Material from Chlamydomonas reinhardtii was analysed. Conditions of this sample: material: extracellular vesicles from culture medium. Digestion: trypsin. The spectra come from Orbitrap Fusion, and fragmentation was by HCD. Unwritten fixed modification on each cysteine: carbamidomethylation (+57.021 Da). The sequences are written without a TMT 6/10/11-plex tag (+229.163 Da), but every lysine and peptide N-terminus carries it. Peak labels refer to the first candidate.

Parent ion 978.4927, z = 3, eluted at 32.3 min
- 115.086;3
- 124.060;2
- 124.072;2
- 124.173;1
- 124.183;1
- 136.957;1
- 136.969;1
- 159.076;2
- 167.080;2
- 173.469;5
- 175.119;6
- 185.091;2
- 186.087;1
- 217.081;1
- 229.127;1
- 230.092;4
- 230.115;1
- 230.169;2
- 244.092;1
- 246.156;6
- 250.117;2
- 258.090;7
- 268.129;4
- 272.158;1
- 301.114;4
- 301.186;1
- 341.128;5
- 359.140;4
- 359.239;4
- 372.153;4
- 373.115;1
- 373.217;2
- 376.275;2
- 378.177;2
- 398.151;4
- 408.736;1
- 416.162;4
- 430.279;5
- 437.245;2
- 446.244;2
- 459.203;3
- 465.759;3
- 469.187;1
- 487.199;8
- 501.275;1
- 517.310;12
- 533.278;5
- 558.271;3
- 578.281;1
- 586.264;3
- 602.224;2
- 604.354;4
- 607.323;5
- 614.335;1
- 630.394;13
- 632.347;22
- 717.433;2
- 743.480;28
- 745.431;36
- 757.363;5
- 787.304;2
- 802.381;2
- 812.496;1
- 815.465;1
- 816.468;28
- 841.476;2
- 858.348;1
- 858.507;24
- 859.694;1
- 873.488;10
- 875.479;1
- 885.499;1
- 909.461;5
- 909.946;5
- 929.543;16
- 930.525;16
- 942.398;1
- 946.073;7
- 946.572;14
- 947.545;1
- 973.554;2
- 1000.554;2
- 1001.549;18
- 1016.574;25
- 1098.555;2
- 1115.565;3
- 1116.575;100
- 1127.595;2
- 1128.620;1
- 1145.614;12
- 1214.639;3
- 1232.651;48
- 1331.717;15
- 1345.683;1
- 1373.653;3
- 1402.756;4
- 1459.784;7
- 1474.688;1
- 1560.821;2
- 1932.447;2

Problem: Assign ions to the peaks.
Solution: 175.119 y(1) +R; 246.156 y(2) +A; 359.239 y(3) +L; 430.279 y(4) +A; 517.310 y(5) +S; 630.394 y(6) +L; 743.480 y(7) +L; 858.507 y(8) +N(+0.98); 929.543 y(9) +A; 1016.574 y(10) +S; 1145.614 y(11) +E; 1232.651 y(12) +S; 1331.717 y(13) +V; 1402.756 y(14) +A; 1459.784 y(15) +G; 1560.821 y(16) +T; 909.461 y(18)++ +PC; 446.244 b(2) +SE; 533.278 b(3) +S; 632.347 b(4) +V; 745.431 b(5) +I; 816.468 b(6) +A; 873.488 b(7) +G; 1001.549 b(9) +GA; 1116.575 b(10) +D; 1373.653 b(12) +PC; 841.476 y(8)-NH3; 1214.639 y(12)-H2O; 614.335 b(4)-H2O; 1098.555 b(10)-H2O; 604.354 a(4); 717.433 a(5); 973.554 a(9); 159.076 internal-TG; 186.087 internal-AGG; 217.081 internal-ES; 230.115 internal-TGA; 244.092 internal-GAD; 258.090 internal-PC; 272.158 internal-LSA; 301.114 internal-GGAD; 341.128 internal-PCT-H2O; 359.140 internal-PCT; 373.115 internal-DPC; 416.162 internal-PCTG; 487.199 internal-PCTGA; 586.264 internal-PCTGAV; 230.169 intact tag

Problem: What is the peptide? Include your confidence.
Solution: SESVIAGGADPCTGAVSESAN(+0.98)LLSALAR (confidence 99%)

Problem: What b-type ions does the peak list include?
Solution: b2, b3, b4, b5, b6, b7, b9, b10 and b12.